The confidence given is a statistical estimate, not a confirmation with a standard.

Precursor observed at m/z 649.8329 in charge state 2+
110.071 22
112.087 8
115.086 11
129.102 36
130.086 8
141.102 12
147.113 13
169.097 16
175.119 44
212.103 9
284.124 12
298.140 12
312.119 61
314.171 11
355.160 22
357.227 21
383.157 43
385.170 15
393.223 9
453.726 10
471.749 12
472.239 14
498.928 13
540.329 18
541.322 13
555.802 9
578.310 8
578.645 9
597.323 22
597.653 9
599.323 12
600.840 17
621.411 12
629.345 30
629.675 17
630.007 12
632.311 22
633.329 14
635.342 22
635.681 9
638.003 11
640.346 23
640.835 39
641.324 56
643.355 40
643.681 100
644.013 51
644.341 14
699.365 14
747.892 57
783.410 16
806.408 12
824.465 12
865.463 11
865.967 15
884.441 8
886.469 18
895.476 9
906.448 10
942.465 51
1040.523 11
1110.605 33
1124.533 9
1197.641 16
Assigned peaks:
641.32: precursor-NH3^2+
175.12: y1
640.84: precursor-H2O^2+
110.07: H immonium
597.32: y10-H2O^2+
357.23: b3
906.45: b8
453.73: b8^2+
393.22: y3
1124.53: b10
112.09: R-NH3 immonium
Sequence: SLRPHGEEFAR - 0.85
Mods: none
Calculated monoisotopic mass: 1297.6527 Da
Error: -1.1 ppm
Protein match: Glycoside hydrolase family 95 (Amuc_0186, B2UM81)
Protein positions: 410-420
Taxon: Akkermansia muciniphila
Order not shown by the fragments: S1-R3, P4-E8, F9-A10

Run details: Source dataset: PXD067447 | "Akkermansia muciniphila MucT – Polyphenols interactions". The sample analysed here came from Akkermansia muciniphila ATCC BAA-835. The protease here was trypsin. Acquisition: HCD on Orbitrap Exploris 480.